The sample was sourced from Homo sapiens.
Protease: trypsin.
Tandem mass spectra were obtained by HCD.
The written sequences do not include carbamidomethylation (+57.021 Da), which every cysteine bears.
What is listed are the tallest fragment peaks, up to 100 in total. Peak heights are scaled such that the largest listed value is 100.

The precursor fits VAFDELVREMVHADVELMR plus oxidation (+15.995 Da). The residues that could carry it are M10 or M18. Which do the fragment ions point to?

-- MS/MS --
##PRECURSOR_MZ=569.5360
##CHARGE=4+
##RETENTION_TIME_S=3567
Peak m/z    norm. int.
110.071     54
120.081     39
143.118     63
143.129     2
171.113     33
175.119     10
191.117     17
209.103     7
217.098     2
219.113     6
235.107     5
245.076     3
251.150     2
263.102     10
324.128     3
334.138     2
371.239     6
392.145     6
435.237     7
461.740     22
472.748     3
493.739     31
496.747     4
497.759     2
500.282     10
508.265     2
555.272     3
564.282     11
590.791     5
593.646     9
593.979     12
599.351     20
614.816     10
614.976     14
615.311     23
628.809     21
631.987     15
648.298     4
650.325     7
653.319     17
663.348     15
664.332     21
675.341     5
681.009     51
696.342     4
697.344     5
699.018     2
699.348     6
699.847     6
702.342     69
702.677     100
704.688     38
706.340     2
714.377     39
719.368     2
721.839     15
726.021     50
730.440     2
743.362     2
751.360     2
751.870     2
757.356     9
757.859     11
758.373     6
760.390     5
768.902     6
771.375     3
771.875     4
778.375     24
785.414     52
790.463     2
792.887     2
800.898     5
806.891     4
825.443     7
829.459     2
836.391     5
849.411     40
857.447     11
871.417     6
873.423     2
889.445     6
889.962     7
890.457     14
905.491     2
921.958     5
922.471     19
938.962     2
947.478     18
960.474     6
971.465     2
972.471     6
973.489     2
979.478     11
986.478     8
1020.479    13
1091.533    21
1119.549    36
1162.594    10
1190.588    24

Assigned site M18: VAFDELVREMVHADVELM(+15.99)R. Take y8(2+) at 493.739, y7 at 849.411 and b10 at 1190.588: this evidence fits M18 and not M10.

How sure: confident
Ion assignments: 110.071 is Imm-H | 120.081 is Imm-F | 143.118 is a2 | 171.113 is b2 | 175.119 is y1 | 191.117 is int AF-28 | 209.103 is int HA | 219.113 is int AF | 235.107 is int FD-28 | 245.076 is int DE | 263.102 is int FD | 324.128 is int HAD | 334.138 is int AFD | 371.239 is y3-64 | 392.145 is int FDE | 435.237 is y3 | 461.740 is y8-64(2+) | 493.739 is y8(2+) | 500.282 is y4-64 | 564.282 is y4 | 599.351 is y5-64 | 614.976 is y15(3+) | 615.311 is y15(3+) iso1 | 653.319 is y16(3+) | 663.348 is y5 | 675.341 is b6 | 702.342 is y17(3+) | 702.677 is y17(3+) iso1 | 714.377 is y6-64 | 719.368 is y12-64(2+) | 726.021 is y18(3+) | 751.360 is y12(2+) | 768.902 is y13-64(2+) | 778.375 is y6 | 785.414 is y7-64 | 800.898 is y13(2+) | 806.891 is b14(2+) | 825.443 is y14-64(2+) | 849.411 is y7 | 857.447 is y14(2+) | 889.962 is y15-64(2+) | 890.457 is y15-64(2+) iso1 | 921.958 is y15(2+) | 922.471 is y8-64 | 947.478 is y16-64(2+) | 979.478 is y16(2+) | 986.478 is y8 | 1162.594 is a10 | 1190.588 is b10